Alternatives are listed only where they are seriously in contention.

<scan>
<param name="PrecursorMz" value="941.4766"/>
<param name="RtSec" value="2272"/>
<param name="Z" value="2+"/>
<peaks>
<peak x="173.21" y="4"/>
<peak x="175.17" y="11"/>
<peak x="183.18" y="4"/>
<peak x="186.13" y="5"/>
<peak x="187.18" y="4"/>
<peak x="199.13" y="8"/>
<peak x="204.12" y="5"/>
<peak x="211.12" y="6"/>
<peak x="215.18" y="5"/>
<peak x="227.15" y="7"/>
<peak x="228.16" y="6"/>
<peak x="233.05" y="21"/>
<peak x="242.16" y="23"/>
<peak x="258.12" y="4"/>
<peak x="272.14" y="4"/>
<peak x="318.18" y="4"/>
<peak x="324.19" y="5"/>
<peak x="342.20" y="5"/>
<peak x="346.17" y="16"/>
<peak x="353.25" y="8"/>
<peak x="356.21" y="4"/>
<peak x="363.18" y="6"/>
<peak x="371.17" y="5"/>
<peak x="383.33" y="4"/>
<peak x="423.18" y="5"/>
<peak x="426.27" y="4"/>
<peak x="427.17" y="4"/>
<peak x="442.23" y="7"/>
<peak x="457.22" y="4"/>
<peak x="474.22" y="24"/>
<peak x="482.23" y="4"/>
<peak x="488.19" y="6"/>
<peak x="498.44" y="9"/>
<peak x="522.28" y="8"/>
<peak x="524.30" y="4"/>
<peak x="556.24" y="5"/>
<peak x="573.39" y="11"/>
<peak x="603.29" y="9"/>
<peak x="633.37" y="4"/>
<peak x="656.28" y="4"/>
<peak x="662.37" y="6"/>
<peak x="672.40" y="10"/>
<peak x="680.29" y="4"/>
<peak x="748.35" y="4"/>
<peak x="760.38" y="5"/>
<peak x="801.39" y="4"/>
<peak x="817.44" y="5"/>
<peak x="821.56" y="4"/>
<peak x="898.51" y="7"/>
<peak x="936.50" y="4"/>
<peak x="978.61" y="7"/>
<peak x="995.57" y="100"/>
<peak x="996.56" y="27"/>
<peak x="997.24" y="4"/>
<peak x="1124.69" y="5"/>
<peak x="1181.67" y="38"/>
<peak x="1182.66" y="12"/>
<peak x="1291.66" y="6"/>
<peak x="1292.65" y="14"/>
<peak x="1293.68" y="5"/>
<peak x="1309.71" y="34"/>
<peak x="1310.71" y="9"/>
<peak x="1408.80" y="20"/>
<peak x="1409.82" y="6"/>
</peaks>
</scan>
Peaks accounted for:
* 175.17 = y1
* 672.40 = y5
* 801.39 = y6
* 898.51 = y7
* 995.57 = y8
* 498.44 = y8 2+
* 1124.69 = y9
* 1181.67 = y10
* 1309.71 = y11
* 1408.80 = y12
* 233.05 = b2
* 346.17 = b3
* 978.61 = y8-NH3
* 215.18 = b2-H2O
* 457.22 = b4-NH3
* 556.24 = b5-NH3
* 318.18 = a3
* 474.22 = b4 or y3
* 573.39 = y4 or b5
* 1292.65 = b12-NH3 or y11-NH3
* 996.56 = y8 iso1
* 1182.66 = y10 iso1
* 1310.71 = y11 iso1
* 1409.82 = y12 iso1
Peptide call: CELQVQGEPPEVVWLR
ID confidence: 0.99
Lower-ranked matches: none in contention
Elemental formula: C84H132N22O25S
Calculated mass: 1880.9455 Da
Precursor mass error: -3.6 ppm
Intensity explained: 64%
Bonds covered: 11 of 15
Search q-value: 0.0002
Organism: Mus musculus

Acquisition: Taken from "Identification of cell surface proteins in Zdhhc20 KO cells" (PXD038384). Taxon: Mus musculus. Experimental condition: material: pancreatic cancer cells; genotype: wild type (parental); extract: cell surface biotinylation enrichment. Protein cleavage by trypsin. Instrument: Orbitrap Fusion Lumos, HCD. Fragment m/z values are accurate only to about 0.5.